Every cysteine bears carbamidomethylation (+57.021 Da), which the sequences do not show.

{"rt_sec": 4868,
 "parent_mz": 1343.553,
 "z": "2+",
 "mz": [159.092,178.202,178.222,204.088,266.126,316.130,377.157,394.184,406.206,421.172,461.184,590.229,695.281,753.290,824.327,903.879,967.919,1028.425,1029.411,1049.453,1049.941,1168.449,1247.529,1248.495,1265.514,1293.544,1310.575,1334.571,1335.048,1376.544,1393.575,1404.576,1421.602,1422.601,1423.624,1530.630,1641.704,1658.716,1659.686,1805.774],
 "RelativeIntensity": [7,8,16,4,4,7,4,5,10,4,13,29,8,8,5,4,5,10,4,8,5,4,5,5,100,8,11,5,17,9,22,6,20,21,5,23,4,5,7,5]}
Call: [Gln->pyro-Glu]-QYWEYQFQHQPSQEECEGSSR
Confidence: 99%
PTMs: cyclisation to pyroglutamate on the N-terminus; Chemical formula: C116H156N32O41S; Matched intensity: 80%; Bonds covered: 12 of 20; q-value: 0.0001
Identified fragments: 1265.514 -> y11, 590.229 -> b4, 1530.630 -> y13, 1393.575 -> y12, 1422.601 -> b10 M+1, 1421.602 -> b10, 1335.048 -> p-NH3++, 461.184 -> b3, 406.206 -> y4, 1028.425 -> b7, 1376.544 -> y12-NH3, 753.290 -> b5, 695.281 -> y6, 1293.544 -> b9, 316.130 -> internal WE, 159.092 -> imm(W), 1404.576 -> b10-NH3, 1805.774 -> y15, 1248.495 -> y11-NH3, 824.327 -> y7, 394.184 -> internal QHQ, 1658.716 -> y14, 1334.571 -> p-H2O++, 421.172 -> internal EYQ, 1168.449 -> y10, 266.126 -> internal QH

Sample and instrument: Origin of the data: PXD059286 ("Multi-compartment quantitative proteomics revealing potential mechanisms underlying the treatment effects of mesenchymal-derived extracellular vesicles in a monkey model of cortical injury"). The sample material stems from Macaca mulatta. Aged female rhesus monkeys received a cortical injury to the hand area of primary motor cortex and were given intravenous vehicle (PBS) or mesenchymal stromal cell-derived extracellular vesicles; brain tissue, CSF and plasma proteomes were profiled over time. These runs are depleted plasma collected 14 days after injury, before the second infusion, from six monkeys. Sample details: material: depleted plasma; health: cortical injury of primary motor cortex; time: 14 days after injury (before second infusion). Enzymatic digestion was performed using trypsin. Fragment spectra were generated by HCD and measured on Orbitrap Fusion Lumos.